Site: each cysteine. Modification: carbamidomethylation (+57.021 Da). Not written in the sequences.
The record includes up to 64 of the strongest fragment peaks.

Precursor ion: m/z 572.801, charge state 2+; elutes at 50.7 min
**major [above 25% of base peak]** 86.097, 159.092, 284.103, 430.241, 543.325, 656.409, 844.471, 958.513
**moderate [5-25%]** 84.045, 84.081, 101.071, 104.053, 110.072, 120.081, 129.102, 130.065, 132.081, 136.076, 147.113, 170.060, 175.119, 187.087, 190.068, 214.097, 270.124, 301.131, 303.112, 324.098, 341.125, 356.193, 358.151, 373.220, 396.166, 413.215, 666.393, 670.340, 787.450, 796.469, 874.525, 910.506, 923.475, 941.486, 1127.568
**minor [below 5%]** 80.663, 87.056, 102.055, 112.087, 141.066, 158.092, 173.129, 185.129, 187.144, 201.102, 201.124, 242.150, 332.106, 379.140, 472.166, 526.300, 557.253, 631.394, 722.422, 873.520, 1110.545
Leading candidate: WNGMILGPTR [99%]
Elemental formula: C51H81N15O13S
Intensity explained: 65%
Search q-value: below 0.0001
Neutral mass: 1143.587 Da
Residues whose order the peaks leave open: P8-T9
Fragment matches:
86.10  imm(L/I)
87.06  imm(N)
104.05  imm(M)
112.09  imm(R-NH3)
158.09  y1-NH3
159.09  imm(W)
175.12  y1
284.10  b2-NH3
301.13  b2
303.11  int NGM
341.13  b3-NH3
356.19  y3-NH3
358.15  b3
373.22  y3
413.22  y4-NH3
430.24  y4
472.17  b4-NH3
526.30  y5-NH3
543.33  y5
656.41  y6
787.45  y7
844.47  y8
941.49  y9-NH3
958.51  y9

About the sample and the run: The sample originates from Schistosoma mansoni. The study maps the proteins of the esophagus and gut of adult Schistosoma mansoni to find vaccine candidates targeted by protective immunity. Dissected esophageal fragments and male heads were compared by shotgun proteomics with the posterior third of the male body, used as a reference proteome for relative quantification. Sample details: material: esophageal fragment; time: adult, 45 days after mouse infection. The proteins were cleaved with trypsin.